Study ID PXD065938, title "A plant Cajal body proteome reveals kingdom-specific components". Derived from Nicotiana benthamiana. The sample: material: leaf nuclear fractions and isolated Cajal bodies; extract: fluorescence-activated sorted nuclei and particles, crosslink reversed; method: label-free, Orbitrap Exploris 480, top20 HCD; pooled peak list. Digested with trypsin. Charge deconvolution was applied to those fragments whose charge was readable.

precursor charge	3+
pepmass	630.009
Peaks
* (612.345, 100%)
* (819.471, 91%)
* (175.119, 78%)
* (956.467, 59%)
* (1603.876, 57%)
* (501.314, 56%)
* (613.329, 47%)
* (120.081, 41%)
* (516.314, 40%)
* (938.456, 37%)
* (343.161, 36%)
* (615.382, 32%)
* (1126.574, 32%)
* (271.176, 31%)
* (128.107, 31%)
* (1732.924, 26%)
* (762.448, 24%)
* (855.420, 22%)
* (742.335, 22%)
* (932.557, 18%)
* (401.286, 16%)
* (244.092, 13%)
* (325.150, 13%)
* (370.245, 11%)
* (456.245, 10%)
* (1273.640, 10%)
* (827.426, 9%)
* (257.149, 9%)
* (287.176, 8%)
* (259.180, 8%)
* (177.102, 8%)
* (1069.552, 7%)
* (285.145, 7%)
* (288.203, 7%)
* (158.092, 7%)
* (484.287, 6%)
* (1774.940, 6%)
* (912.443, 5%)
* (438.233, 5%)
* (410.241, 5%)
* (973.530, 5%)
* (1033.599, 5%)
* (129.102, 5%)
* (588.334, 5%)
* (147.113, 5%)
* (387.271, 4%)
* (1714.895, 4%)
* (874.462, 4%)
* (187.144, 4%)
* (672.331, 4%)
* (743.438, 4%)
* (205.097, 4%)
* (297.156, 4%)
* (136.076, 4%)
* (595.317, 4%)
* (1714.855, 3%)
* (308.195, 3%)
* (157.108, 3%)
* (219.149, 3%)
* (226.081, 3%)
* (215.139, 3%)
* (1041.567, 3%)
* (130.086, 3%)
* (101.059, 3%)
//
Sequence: [Acetyl]-LEGERDITLGFVDLLR (prob. 85%) or other (prob. 15%)
Mods: acetylation on the N-terminus
Molecular formula: C84H138N22O27
Theoretical neutral mass: 1887.0102 Da
Explained intensity: 66%
Observed mass: 1887.005 Da
Residues the ladder does not order: G3-D6
Annotation: 819.47: y7, 175.12: y1, 956.47: b8, 1603.88: y14, 120.08: imm. F, 516.31: y4, 938.46: b8-H2O, 615.38: y5, 1126.57: b10, 271.18: y2-NH3, 128.11: a1, 1732.92: y15, 762.45: y6, 855.42: b7, 742.34: b6, 932.56: y8, 401.29: y3, 1273.64: b11, 827.43: a7, 257.15: a2, 177.10: internal-GF-CO, 1069.55: b9, 285.15: b2, 288.20: y2, 158.09: y1-NH3, 410.24: y7²⁺, 1033.60: y9, 187.14: internal-IT-CO, 205.10: internal-GF, 308.20: y5²⁺, 157.11: y1-H2O, 215.14: internal-IT